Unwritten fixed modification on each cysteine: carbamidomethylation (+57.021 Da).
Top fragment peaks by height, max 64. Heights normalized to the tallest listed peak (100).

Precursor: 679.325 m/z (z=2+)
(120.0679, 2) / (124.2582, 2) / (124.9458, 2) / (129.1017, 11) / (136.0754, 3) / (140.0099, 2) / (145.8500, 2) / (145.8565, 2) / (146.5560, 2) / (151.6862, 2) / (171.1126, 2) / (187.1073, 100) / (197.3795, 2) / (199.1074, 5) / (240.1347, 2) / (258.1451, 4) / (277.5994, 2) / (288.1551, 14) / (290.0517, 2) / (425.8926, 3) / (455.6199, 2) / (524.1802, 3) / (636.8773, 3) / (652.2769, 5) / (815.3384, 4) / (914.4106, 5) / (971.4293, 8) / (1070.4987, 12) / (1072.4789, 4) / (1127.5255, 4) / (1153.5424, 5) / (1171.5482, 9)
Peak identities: 136.0754 [imm(Y)], 171.1126 [internal TP-28], 187.1073 [y2], 199.1074 [internal TP], 240.1347 [internal GVT-18], 258.1451 [internal GVT], 288.1551 [y3], 652.2769 [b6], 815.3384 [b7], 914.4106 [b8], 971.4293 [b9], 1070.4987 [b10], 1153.5424 [b11-18], 1171.5482 [b11]
Plausible peptides: {"YKGDGMYVGVTPA": "very strong"}
PTMs: none
Elemental formula: C61H92N14O19S
Monoisotopic mass: 1356.6384 Da
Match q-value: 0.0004
Protein's organism: Flavobacterium johnsoniae
Cleavage: one end was not made by the enzyme

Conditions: The sample is from Flavobacterium johnsoniae UW101. Protein cleavage by trypsin. Instrument for these spectra: Orbitrap Fusion Lumos.